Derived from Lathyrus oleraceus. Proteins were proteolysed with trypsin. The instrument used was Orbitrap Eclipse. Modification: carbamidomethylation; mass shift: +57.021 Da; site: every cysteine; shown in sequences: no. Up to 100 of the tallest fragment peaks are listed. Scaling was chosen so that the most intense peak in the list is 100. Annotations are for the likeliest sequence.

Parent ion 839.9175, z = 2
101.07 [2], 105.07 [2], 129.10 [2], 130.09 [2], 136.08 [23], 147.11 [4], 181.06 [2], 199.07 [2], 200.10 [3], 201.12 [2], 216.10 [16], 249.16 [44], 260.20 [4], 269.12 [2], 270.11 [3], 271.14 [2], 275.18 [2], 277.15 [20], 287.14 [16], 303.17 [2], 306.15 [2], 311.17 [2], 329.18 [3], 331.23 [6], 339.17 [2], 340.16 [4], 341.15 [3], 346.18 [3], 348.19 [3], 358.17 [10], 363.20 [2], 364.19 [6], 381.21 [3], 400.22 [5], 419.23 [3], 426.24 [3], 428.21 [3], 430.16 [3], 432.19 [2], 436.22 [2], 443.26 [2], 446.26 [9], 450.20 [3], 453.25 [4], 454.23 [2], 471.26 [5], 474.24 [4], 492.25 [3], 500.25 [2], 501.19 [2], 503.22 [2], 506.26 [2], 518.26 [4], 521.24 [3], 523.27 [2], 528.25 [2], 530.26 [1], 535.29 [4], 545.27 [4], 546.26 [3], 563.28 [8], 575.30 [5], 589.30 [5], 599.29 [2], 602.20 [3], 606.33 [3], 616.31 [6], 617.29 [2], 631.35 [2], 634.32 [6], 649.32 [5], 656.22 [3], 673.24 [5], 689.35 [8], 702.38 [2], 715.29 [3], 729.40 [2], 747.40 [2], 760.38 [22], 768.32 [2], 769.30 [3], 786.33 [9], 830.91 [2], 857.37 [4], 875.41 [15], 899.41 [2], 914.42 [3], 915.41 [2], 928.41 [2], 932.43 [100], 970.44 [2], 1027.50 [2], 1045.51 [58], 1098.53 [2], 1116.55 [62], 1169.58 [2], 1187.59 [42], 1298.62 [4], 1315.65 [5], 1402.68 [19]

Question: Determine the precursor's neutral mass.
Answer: The expression (m/z − 1.00728) × 2 evaluates to 1677.820 Da.

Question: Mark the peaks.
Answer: y1 147.11 | y2 260.20 | y3 331.23 | y4 446.26 | y5 575.30 | y6 689.35 | y7 760.38 | y8 875.41 | y9 932.43 | y10 1045.51 | y11 1116.55 | y12 1187.59 | y13 1315.65 | y14 1402.68 | b2 277.15 | b3 364.19 | b4 492.25 | b5 563.28 | b6 634.32 | b7 747.40 | y1-18 129.10 | y1-17 130.09 | y9-18 914.42 | y9-17 915.41 | y10-18 1027.50 | y11-18 1098.53 | y12-18 1169.58 | y13-17 1298.62 | y13-18(2+) 649.32 | b3-18 346.18 | b4-18 474.24 | b5-18 545.27 | b5-17 546.26 | b6-18 616.31 | b6-17 617.29 | b7-18 729.40 | a2 249.16 | a5 535.29 | a6 606.33 | p-18(2+) 830.91 | int(QA) 200.10 | int(LS) 201.12 | int(SQ) 216.10 | int(SQA-18) 269.12 | int(QAA) 271.14 | int(SQA) 287.14 | int(LSQ-18) 311.17 | int(LSQ) 329.18 | int(SQAA) 358.17 | int(LSQA) 400.22 | int(DANE) 430.16 | immonium Q 101.07 | immonium Y 136.08

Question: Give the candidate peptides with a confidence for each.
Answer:
1) YLSQAALGDANEDAIK: 99%